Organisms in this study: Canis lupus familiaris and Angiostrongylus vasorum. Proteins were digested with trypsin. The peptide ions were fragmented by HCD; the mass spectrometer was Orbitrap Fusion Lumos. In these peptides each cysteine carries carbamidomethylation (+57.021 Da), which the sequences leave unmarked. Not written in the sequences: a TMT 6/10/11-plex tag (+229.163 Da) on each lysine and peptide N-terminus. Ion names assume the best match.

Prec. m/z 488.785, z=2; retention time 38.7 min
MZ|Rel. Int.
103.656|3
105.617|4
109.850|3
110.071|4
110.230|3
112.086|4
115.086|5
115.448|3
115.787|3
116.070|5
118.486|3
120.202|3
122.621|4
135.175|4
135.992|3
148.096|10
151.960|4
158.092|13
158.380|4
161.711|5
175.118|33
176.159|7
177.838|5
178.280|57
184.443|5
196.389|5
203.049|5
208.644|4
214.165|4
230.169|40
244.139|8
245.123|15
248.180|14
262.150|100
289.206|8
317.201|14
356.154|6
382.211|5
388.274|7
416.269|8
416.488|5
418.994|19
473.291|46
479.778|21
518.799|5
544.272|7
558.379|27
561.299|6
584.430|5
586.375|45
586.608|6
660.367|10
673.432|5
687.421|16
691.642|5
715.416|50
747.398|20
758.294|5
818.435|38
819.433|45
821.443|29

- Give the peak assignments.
  m/z 262.150: y2+
m/z 715.416: b5+
m/z 473.291: b3+
m/z 586.375: b4+
m/z 230.169: intact tag
m/z 175.118: y1+
m/z 558.379: a4+
m/z 479.778: precursor-H2O++
m/z 687.421: a5+
m/z 245.123: y2-NH3+
m/z 317.201: b1+
m/z 158.092: y1-NH3+
m/z 660.367: y6+
m/z 244.139: y2-H2O+
m/z 289.206: a1+
m/z 416.269: b2+
m/z 388.274: a2+
m/z 544.272: y5-NH3+
m/z 561.299: y5+
m/z 112.086: immonium R-NH3

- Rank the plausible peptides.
  SVGLESR
Conf.: high